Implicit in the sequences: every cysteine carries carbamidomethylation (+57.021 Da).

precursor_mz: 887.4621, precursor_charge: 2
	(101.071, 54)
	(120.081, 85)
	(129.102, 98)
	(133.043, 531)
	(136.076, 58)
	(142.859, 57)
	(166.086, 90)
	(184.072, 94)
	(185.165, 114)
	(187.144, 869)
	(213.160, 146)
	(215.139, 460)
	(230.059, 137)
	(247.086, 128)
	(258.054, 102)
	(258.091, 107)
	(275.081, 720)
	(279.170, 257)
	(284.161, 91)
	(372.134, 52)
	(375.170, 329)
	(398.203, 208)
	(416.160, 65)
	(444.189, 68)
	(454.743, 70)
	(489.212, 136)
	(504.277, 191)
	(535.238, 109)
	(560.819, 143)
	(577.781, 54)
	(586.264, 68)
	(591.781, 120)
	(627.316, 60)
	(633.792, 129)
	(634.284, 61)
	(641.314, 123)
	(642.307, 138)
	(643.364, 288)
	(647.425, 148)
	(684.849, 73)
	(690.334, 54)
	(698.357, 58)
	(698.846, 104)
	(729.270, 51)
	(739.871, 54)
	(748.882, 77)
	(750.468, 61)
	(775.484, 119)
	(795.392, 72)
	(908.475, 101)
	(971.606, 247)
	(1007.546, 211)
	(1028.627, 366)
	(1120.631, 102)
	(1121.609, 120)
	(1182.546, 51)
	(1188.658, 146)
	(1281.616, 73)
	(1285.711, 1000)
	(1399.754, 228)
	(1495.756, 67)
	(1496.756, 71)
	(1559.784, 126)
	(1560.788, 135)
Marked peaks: y1 (166.086), y2 (279.170), y5 (647.425), y6 (775.484), y8 (971.606), y9 (1028.627), y10 (1188.658), y11 (1285.711), y11(2+) (643.364), y12 (1399.754), y13 (1559.784), b2 (215.139), b3 (375.170), b4 (489.212), b5 (586.264), b11(2+) (642.307), b12(2+) (698.846), b13 (1495.756), b6-17 (729.270), b11-17(2+) (633.792), b12-17(2+) (690.334), b13-17(2+) (739.871), a2 (187.144), IV-28 internal (185.165), IV internal (213.160), CN-28 internal (247.086), PC internal (258.091), CN internal (275.081), CNP internal (372.134), imm. Q (101.071), imm. F (120.081), imm. C(cam) (133.043), b13 13C (1496.756), y13 13C (1560.788)
Likeliest peptide: TICNPCGPVQRIVIF (0.99)
Formula: C78H128N22O21S2
Calculated monoisotopic mass: 1772.9066 Da
Intensity explained: 72%
Bonds covered: 12 of 14
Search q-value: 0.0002
Species: Homo sapiens
Measured neutral mass: 1772.910 Da
Residues whose order the peaks leave open: T1-I2, P8-V9

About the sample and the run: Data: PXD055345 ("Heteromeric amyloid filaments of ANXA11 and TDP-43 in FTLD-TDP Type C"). Sample from Homo sapiens. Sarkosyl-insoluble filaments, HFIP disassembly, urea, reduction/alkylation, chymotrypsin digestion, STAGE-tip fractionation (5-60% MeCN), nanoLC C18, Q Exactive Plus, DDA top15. Sample details: material: prefrontal cortex, sarkosyl-insoluble filament extract; clinical group: FTLD-TDP type C; extract: sarkosyl-insoluble, chymotrypsin digest; fraction: 3. The protease used was chymotrypsin. Precursors were fragmented using HCD; instrument: Q Exactive Plus.